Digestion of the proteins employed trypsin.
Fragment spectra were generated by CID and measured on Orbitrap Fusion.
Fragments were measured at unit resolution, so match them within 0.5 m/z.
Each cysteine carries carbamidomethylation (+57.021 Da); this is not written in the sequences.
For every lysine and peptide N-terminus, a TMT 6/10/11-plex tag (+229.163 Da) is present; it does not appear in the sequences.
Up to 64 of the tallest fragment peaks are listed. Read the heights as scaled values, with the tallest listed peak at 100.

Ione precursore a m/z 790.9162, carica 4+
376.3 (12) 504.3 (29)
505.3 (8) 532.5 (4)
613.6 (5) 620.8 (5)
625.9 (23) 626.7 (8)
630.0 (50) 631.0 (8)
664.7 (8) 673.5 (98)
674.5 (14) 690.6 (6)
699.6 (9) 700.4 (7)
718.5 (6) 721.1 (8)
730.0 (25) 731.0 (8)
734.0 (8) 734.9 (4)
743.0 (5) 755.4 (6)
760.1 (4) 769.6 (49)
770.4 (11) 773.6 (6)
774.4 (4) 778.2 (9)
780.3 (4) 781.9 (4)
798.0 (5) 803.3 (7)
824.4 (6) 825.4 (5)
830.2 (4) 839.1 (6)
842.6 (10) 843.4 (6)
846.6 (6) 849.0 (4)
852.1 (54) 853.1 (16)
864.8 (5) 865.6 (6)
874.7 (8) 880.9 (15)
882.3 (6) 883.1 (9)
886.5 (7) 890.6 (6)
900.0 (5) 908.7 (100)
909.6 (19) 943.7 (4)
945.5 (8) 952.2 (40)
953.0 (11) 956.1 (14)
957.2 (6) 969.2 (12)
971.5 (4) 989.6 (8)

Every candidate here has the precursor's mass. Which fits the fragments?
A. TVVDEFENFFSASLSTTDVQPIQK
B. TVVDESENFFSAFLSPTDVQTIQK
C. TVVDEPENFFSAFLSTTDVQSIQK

B fits best. b and y ions matched to peaks: 8 for A, 14 for B and 4 for C.

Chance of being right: 99%
Interpreted peaks: b14²⁺ 908.7; y10²⁺ 673.5; b13²⁺ 852.1; y9²⁺ 630.0; b12-H2O²⁺ 769.6; b15²⁺ 952.2; y2 504.3; y11²⁺ 730.0; y15²⁺ 956.1; y1 376.3; b10²⁺ 699.6; y2+i 505.3; y6 945.5; b7 989.6; y13²⁺ 839.1; y5 846.6; b5-H2O 755.4; y4 718.5; b7-H2O 971.5